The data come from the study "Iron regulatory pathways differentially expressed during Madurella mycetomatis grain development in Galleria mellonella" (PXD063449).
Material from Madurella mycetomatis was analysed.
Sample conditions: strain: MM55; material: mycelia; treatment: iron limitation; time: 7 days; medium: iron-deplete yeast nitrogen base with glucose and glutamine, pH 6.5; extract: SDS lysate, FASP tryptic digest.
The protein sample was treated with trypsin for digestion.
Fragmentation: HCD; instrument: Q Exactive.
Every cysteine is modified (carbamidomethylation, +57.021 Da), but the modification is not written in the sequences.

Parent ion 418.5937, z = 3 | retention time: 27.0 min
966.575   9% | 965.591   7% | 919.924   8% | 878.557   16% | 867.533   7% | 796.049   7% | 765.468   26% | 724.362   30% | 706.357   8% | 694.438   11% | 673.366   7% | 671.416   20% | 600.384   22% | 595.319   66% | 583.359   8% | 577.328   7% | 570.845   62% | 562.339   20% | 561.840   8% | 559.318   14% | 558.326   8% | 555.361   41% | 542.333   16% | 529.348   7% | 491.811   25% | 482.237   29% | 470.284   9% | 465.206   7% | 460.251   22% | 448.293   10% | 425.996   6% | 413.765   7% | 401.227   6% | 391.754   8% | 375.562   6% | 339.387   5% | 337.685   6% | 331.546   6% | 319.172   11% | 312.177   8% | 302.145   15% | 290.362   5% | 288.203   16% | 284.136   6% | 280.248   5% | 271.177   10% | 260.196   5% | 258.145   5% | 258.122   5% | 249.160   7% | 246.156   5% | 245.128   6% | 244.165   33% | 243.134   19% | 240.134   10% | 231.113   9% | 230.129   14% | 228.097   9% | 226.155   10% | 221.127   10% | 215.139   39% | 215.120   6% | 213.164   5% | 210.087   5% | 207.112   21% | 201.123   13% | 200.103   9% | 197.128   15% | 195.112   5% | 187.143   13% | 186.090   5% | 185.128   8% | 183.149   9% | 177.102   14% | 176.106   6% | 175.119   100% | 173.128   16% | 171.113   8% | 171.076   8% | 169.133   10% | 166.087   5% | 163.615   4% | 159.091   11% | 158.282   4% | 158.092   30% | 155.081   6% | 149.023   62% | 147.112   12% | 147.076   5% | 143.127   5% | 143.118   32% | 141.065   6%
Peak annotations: {"143.118": "a2", "158.092": "y1-NH3", "171.113": "b2", "175.119": "y1", "244.165": "a3", "246.156": "y2", "391.754": "y7++", "448.293": "y8++", "491.811": "y9++", "542.333": "y10++", "555.361": "y5", "561.840": "y11-H2O++", "570.845": "y11++", "694.438": "y6-NH3", "765.468": "y7-NH3", "878.557": "y8-NH3", "965.591": "y9-NH3"}
Call: LGTSLARPVIAR (prob. 99%)
PTMs: none
Elemental formula: C55H100N18O15
Theoretical neutral mass: 1252.7616 Da
Precursor error: -1.8 ppm
Intensity explained: 33%
Bond coverage: 8 of 11
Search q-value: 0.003
Source protein: Argininosuccinate synthase (MMYC01_202371, A0A175W9J8)
Location: 88-99
Neutral mass: 1252.759 Da